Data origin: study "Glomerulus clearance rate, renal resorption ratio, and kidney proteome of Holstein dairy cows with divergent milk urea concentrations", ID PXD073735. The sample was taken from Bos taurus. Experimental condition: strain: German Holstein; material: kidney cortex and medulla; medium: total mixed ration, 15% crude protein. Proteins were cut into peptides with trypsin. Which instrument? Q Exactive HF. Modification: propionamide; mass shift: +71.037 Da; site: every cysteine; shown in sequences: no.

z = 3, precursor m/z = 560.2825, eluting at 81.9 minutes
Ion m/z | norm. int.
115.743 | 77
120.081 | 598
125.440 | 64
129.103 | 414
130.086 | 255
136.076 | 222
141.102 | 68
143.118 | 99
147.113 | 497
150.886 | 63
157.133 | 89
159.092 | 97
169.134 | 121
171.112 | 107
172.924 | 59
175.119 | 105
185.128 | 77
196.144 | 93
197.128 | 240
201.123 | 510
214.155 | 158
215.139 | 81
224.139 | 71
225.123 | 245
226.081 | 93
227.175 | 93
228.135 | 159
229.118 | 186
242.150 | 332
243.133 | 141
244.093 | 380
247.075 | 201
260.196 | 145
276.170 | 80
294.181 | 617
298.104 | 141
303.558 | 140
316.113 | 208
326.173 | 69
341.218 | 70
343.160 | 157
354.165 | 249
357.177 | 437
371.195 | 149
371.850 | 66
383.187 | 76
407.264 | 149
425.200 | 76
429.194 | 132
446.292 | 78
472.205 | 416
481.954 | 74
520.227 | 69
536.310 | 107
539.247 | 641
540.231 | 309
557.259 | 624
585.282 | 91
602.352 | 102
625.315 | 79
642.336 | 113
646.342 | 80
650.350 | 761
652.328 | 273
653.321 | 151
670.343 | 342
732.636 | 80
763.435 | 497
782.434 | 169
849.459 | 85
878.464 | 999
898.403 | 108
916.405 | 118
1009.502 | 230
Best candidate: QLEADIMDINEIFK (very strong, 99%)
Calculated mass: 1677.8284 Da | Matched intensity: 78% | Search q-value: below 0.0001 | Source protein: Syntaxin-7 (STX7, Q3ZBT5) | Protein positions: 177-190 | Species: Bos taurus | Observed mass: 1677.826 Da
Annotation:
878.464  y7
650.350  y5
539.247  b5-18
557.259  b5
294.181  y2
120.081  imm F
201.123  internal-DI-28
147.113  y1
763.435  y6
357.177  internal-INE
472.205  internal-DINE
129.103  y1-18
244.093  internal-NE
670.343  b6
242.150  b2
540.231  b5-17
652.328  b6-18
130.086  y1-17
354.165  b3-17
225.123  b2-17
1009.502  y8
316.113  internal-EAD
247.075  internal-MD
229.118  internal-DI
228.135  internal-IN
214.155  a2
343.160  internal-DIN
653.321  b6-17
371.195  b3
407.264  y3
243.133  internal-LE
298.104  internal-EAD-18
916.405  b8
898.403  b8-18
536.310  y4
226.081  internal-NE-18
215.139  internal-LE-28
276.170  y2-18
425.200  b4-17
224.139  b2-18